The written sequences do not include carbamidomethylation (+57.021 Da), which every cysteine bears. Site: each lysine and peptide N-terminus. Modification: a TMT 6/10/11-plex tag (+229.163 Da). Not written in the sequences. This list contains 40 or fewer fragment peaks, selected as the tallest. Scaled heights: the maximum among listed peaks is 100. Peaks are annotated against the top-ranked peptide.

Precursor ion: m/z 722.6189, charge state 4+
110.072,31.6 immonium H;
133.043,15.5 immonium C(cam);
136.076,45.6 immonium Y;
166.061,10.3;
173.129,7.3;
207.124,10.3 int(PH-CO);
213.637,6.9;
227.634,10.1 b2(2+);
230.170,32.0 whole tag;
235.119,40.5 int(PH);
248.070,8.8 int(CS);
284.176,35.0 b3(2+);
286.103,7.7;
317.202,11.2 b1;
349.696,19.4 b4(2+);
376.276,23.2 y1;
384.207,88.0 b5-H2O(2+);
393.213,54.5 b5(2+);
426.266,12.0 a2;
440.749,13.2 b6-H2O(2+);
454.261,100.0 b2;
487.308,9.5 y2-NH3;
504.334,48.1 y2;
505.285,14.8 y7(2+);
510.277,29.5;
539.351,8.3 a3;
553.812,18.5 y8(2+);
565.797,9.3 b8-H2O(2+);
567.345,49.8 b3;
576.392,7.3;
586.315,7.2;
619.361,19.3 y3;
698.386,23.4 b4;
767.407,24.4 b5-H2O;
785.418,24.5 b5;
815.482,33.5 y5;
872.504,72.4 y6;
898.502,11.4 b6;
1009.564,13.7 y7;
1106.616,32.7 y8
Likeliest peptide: SHLMSLYSACSSEVPHGPVDQK, probability 99%
Modified residues: only the fixed ones; Elemental formula: C119[13C]8H201N31[15N]2O39S2; Theoretical neutral mass: 2886.4410 Da; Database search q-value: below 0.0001; Precursor neutral mass: 2886.446 Da; Order taken from the database: Y7-V14, P18-V19

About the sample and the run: The sample material stems from Homo sapiens. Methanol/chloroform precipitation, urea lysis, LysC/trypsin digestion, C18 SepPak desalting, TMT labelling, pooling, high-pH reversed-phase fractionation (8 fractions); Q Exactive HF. The protease here was trypsin. Spectra were acquired by HCD fragmentation; the instrument was Q Exactive HF.